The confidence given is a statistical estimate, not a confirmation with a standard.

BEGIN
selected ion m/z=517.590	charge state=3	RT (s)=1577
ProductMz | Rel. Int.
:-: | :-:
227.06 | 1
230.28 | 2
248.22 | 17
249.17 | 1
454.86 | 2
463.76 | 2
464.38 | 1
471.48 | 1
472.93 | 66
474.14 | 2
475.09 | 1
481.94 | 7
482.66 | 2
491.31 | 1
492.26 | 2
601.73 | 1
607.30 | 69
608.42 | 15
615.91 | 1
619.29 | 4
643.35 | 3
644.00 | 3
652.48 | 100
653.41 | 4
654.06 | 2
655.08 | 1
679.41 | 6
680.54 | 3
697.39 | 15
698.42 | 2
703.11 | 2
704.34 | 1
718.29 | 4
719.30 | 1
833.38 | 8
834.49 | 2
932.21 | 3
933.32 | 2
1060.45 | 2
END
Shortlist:
- [+57.0215]-RYDDPEVQKDTK (60%)
- RYD[+57.0215]DPEVQKDTK (10%)
Neutral mass: 1549.748 Da
Peaks accounted for, taking the likeliest candidate: b10++ 652.48, b4+ 607.30, y8++ 472.93, y2+ 248.22, b4+ M+1 608.42, b6+ 833.38, y6+ 718.29, y5+ 619.29, b10-H2O++ 643.35, y2-H2O+ 230.28, b3+ 492.26, b8+ 1060.45, b6+ M+1 834.49, y6+ M+1 719.30

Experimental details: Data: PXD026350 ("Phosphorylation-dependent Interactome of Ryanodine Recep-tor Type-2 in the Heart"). The origin of the sample is Mus musculus. The study maps proteins that bind the cardiac ryanodine receptor RyR2 in mouse ventricles and asks how phosphorylation at serine 2814 changes these interactions. Wild-type ventricular lysates were pulled down with anti-RyR2 antibody, IgG isotype control or beads only. Parallel anti-RyR2 pull-downs were done from wild-type, S2814A (non-phosphorylatable) and S2814D (phosphomimetic) knock-in mice. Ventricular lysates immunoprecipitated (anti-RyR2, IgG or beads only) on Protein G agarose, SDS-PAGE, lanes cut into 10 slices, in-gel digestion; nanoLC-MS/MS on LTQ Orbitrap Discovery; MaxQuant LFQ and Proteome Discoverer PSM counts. Conditions of this sample: material: heart ventricle lysate. Proteolysis was carried out with trypsin. Peptides were fragmented with CID and the spectra were recorded on LTQ Orbitrap Discovery. The fragment scans are low resolution (about ±0.5 m/z).